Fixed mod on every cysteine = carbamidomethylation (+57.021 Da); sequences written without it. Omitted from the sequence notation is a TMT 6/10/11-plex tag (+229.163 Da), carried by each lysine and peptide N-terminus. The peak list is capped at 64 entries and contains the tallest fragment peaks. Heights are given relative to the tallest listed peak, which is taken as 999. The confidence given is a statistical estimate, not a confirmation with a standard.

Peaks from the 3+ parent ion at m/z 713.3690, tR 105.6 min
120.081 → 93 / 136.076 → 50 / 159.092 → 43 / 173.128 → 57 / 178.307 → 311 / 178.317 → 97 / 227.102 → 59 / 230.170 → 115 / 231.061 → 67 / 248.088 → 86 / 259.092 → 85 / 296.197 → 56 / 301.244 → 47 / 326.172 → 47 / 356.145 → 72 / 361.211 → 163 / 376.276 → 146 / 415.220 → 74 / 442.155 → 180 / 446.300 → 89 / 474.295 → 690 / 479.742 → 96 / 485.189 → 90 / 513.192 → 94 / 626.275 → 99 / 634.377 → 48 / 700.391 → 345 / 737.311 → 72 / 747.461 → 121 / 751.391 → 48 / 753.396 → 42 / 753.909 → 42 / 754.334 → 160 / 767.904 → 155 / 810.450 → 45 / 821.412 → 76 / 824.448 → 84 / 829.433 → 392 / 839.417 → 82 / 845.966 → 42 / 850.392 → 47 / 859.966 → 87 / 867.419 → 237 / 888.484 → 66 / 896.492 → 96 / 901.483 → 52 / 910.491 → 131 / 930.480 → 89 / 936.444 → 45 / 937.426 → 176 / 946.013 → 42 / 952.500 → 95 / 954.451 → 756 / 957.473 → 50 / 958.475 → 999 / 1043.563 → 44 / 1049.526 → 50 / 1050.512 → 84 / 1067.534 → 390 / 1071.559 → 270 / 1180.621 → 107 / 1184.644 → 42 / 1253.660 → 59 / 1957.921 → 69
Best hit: MIPEEELLSLQLATAND, carrying a sodium ion in place of a proton (+21.982 Da) at an undetermined site (confidence 90%)
Precursor neutral mass: 2137.085 Da
Explained peaks: int PE (227.10); intact tag (230.17); int EE (259.09); int PEE (356.15); b(1) (361.21); y(4) (442.16); a(2) (446.30); b(2) (474.30); int PEEE (485.19); y(5) (513.19); y(6) (626.28); b(4) (700.39); y(7)-NH3 (737.31); y(7) (754.33); b(5) (829.43); y(8)-NH3 (850.39); y(8) (867.42); a(6) (930.48); y(9)-H2O (936.44); y(9)-NH3 (937.43); y(9) (954.45); b(6) (958.48); a(7) (1043.56); y(10)-H2O (1049.53); y(10)-NH3 (1050.51); y(10) (1067.53); b(7) (1071.56); y(11) (1180.62); b(8) (1184.64); b(9)-H2O (1253.66)

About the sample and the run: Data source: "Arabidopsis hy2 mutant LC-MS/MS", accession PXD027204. Sample from Arabidopsis thaliana. The sample: strain: Col-4; material: seedlings; genotype: wild type; medium: half-strength Murashige and Skoog, 1% sucrose, agar; fraction: 5. The protease here was trypsin. Tandem mass spectra were obtained on Orbitrap Fusion Lumos by means of HCD fragmentation.